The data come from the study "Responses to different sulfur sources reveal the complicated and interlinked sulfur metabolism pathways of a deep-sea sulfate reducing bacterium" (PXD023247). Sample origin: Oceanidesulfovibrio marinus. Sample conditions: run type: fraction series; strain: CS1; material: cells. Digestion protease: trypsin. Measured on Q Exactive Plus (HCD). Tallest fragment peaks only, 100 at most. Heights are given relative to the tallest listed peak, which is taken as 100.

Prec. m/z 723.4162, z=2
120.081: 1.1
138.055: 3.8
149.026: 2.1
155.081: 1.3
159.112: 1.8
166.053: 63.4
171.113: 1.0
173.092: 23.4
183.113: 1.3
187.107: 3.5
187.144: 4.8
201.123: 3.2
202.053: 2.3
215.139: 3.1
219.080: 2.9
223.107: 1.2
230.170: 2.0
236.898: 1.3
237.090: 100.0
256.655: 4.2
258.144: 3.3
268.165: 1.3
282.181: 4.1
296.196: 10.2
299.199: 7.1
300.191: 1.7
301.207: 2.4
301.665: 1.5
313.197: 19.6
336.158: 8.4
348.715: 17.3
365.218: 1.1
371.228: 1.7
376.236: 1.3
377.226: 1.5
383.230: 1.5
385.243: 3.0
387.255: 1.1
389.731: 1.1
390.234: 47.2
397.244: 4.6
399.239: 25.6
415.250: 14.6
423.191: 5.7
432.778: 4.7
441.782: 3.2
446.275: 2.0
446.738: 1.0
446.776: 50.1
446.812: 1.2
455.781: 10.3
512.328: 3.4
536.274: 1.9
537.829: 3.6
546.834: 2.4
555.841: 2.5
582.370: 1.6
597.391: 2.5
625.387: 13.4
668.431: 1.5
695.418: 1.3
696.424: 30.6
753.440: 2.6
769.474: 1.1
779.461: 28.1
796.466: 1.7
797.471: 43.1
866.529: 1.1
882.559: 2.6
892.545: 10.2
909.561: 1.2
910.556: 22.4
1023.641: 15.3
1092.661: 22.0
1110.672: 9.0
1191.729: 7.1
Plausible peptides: {"[TMT6plex]-ANPLATILSVAM[Oxidation]": 0.99}
Elemental formula: C61[13C]4H113N14[15N]O19S
Precursor mass error: +1.1 ppm
Intensity explained: 65%
Cleavages seen: 10 of 11
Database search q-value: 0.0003
Termini: one end was not made by the enzyme
Order not shown by the fragments: P3-L4
Assignments:
166.053 → y1
237.090 → y2
336.158 → y3
423.191 → y4
536.274 → y5
301.207 → b1
415.250 → b2
625.387 → b4
696.424 → b5
797.471 → b6
910.556 → b7
1023.641 → b8
1110.672 → b9
173.092 → y2-CH4SO
219.080 → y2-H2O
779.461 → b6-H2O
892.545 → b7-H2O
1092.661 → b9-H2O
1191.729 → b10-H2O
387.255 → a2
597.391 → a4
668.431 → a5
769.474 → a6
882.559 → a7
159.112 → int SV-CO
171.113 → int VA
183.113 → int LS-H2O
187.107 → int SV
187.144 → int TI-CO
201.123 → int LS
215.139 → int TI
258.144 → int SVA
282.181 → int PLA
300.191 → int LSV
371.228 → int LSVA
383.230 → int PLAT
230.170 → cleaved tag